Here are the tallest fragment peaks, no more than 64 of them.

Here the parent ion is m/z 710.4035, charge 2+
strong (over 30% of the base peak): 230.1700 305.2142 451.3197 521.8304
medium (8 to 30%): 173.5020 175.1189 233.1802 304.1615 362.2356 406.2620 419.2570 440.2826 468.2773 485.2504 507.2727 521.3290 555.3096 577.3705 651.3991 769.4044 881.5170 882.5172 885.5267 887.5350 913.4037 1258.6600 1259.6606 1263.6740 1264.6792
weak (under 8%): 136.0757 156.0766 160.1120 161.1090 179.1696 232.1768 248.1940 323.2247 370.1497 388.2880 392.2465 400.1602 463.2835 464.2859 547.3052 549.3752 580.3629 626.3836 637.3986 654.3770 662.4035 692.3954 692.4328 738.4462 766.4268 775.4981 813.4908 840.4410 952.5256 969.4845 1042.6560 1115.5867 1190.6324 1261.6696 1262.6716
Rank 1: (tmtpro)-YSVDAEK(tmtpro)
ID confidence: 99%
Other possibilities: -
Modifications: a TMTpro tag on the N-terminus and a TMTpro tag on K7 | Formula: C51[13C]14H104N10[15N]4O20 | Bond coverage: 6 of 6 | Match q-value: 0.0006 | Residues the ladder does not order: none
Assigned peaks: 451.3197 y1; 580.3629 y2; 651.3991 y3; 766.4268 y4; 952.5256 y6; 468.2773 b1; 555.3096 b2; 654.3770 b3; 769.4044 b4; 840.4410 b5; 969.4845 b6; 440.2826 a1; 626.3836 a3; 136.0757 immonium Y; 305.2142 intact tag

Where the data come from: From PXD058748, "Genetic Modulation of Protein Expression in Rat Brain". The sample comes from Rattus norvegicus. Experimental condition: material: whole brain. Digestion was done with trypsin. Acquisition: HCD on Orbitrap Fusion.